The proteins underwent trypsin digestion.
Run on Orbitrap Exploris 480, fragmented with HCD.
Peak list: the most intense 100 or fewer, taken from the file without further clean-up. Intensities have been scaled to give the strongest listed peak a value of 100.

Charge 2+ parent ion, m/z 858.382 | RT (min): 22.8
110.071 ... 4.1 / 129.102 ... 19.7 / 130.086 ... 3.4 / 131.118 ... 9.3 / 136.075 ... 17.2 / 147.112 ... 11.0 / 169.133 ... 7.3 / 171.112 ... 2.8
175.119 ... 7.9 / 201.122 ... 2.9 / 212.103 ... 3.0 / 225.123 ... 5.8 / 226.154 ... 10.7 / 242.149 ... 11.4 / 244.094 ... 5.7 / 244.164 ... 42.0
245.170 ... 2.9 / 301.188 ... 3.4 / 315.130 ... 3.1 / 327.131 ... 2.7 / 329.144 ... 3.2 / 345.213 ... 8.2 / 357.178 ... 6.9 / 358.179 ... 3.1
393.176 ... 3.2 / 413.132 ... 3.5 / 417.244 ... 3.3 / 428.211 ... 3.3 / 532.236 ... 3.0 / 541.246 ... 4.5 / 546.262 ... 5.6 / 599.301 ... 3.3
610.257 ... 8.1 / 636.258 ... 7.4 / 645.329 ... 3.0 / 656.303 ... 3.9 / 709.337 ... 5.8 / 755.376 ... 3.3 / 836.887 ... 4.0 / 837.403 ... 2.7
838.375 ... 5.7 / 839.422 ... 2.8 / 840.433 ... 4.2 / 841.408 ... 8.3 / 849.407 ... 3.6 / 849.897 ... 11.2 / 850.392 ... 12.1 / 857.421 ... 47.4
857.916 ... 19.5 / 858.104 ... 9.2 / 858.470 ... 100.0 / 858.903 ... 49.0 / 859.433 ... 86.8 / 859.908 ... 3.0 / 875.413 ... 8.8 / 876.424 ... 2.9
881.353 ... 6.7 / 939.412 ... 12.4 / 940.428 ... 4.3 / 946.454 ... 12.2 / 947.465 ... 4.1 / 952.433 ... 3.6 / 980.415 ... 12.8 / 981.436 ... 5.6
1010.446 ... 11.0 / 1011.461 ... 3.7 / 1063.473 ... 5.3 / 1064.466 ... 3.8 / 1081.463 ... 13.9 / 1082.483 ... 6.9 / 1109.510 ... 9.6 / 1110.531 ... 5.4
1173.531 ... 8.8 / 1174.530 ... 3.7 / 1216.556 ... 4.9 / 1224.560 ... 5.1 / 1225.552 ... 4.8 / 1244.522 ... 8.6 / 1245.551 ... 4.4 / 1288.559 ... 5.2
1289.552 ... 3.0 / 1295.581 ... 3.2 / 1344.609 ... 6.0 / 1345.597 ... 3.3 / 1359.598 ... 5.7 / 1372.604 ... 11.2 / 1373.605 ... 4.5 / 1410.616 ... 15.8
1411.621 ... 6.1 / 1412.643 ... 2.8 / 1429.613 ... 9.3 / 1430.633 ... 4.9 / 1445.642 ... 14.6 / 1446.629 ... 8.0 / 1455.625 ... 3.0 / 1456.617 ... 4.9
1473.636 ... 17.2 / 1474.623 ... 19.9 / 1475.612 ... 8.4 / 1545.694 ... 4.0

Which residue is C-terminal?
Arginine, written R.

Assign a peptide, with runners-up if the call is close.
IQDADYATEVSNM[+15.9949]SR (0.99)

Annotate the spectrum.
* 1474.623 = y13
* 136.075 = Imm-Y
* 1410.616 = y13-CH4SO
* 939.412 = y8
* 946.454 = y9-CH4SO
* 242.149 = b2
* 1010.446 = y9
* 1173.531 = y10
* 610.257 = y5
* 175.119 = y1
* 636.258 = y11-NH3++
* 357.178 = b3
* 1411.621 = y13-CH4SO 13C
* 709.337 = y6
* 225.123 = b2-NH3
* 838.375 = y7
* 1359.598 = y12
* 546.262 = y5-CH4SO
* 1288.559 = y11
* 1456.617 = y13-H2O
* 947.465 = y9-CH4SO 13C
* 1174.530 = y10 13C
* 428.211 = b4
* 1295.581 = y12-CH4SO
* 315.130 = int(QDA)
* 358.179 = b3 13C
* 645.329 = y6-CH4SO
* 1289.552 = y11 13C

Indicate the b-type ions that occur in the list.
b2, b3 and b4.

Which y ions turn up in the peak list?
y1, y5, y6, y7, y8, y9, y10, y11, y12 and y13.